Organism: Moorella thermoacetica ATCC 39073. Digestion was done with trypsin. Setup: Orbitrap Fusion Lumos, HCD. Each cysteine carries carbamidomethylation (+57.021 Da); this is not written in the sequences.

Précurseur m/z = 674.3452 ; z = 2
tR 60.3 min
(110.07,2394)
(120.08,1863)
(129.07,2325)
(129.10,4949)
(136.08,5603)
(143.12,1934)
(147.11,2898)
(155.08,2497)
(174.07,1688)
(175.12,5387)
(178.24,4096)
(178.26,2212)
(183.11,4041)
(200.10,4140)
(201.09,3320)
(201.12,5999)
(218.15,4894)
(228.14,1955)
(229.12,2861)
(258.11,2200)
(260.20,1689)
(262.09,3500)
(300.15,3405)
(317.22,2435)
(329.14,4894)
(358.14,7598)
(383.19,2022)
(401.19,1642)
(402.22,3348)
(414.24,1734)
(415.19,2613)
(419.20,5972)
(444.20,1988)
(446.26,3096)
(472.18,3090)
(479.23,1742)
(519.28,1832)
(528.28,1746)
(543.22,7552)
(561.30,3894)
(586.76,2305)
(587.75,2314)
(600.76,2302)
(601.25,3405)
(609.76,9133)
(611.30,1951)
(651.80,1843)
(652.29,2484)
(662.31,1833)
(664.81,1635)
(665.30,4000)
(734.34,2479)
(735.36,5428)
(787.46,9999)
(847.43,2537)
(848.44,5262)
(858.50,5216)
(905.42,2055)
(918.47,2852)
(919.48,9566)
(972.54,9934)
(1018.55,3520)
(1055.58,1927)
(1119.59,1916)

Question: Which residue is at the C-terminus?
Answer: K (lysine).

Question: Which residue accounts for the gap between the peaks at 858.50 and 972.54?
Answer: The residue matching the gap of 114.04 is asparagine (N), residue mass 114.04.

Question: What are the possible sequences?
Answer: EVM[+15.9949]NAILDEVAK (confidence 0.99)

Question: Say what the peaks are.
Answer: 147.11 -> y1 | 218.15 -> y2 | 317.22 -> y3 | 446.26 -> y4 | 561.30 -> y5 | 787.46 -> y7 | 858.50 -> y8 | 972.54 -> y9 | 1119.59 -> y10 | 229.12 -> b2 | 129.10 -> y1-18 | 1055.58 -> y10-64 | 358.14 -> b3-18 | 472.18 -> b4-18 | 543.22 -> b5-18 | 201.12 -> a2 | 300.15 -> EVA internal | 415.19 -> DEVA internal

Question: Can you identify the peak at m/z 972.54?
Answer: The signal at m/z 972.54 corresponds to y9, namely the last 9 residues (NAILDEVAK), charge 1+.

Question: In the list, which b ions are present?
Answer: b2.